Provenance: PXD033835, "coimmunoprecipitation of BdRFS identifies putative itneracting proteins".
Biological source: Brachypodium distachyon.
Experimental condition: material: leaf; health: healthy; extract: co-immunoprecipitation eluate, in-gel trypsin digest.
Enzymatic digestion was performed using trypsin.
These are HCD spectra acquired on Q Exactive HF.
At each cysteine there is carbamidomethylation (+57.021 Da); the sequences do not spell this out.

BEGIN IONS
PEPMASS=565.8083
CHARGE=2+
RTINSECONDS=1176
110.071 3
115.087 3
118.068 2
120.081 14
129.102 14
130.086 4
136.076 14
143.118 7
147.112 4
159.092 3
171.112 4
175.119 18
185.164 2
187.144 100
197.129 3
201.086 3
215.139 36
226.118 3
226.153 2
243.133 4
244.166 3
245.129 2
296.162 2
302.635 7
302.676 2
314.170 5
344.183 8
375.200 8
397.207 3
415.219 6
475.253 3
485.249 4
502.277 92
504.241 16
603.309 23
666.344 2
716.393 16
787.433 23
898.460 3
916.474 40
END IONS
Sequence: TLEALVEAER, 0.99
PTMs: none; Intensity explained: 62%; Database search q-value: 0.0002; Precursor neutral mass: 1129.602 Da; Stretches of unproven order: T1-L2, A8-E9
Matched peaks:
175.119  y1
187.144  a2
197.129  b2-H2O
201.086  int EA
215.139  b2
243.133  int LE
296.162  int LEA-H2O
314.170  int LEA
344.183  b3
375.200  y3
397.207  b4-H2O
415.219  b4
504.241  y4
603.309  y5
716.393  y6
787.433  y7
898.460  y8-H2O
916.474  y8